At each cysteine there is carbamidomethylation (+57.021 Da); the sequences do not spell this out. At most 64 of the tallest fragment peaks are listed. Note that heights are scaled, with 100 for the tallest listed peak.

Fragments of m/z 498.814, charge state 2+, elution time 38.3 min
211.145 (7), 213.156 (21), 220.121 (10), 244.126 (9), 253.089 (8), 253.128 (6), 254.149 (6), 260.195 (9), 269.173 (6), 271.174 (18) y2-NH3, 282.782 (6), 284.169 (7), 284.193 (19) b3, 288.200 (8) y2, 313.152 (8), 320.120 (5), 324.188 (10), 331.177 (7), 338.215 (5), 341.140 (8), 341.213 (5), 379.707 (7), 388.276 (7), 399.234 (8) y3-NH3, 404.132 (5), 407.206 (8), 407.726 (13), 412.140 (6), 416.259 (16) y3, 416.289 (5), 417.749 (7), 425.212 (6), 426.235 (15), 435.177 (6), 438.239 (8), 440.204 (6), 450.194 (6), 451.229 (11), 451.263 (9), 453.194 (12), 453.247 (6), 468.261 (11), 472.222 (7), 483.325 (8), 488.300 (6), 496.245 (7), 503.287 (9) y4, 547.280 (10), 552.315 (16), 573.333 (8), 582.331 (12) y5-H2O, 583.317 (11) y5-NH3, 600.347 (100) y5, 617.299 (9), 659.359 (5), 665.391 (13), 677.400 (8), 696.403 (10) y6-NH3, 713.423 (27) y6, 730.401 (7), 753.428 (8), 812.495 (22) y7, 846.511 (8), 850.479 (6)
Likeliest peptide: ALVLPSQIR (firm)
Modified residues: none; Formula: C45H81N13O12; Intensity explained: 38%; Cleavages seen: 6 of 8; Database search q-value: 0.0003; Precursor neutral mass: 995.613 Da

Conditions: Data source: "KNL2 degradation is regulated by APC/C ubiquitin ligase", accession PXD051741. The analysed material came from Arabidopsis thaliana. Experimental condition: extract: IgG bead affinity purification, in-gel tryptic digest. The protease used was trypsin. Acquisition was done on maXis.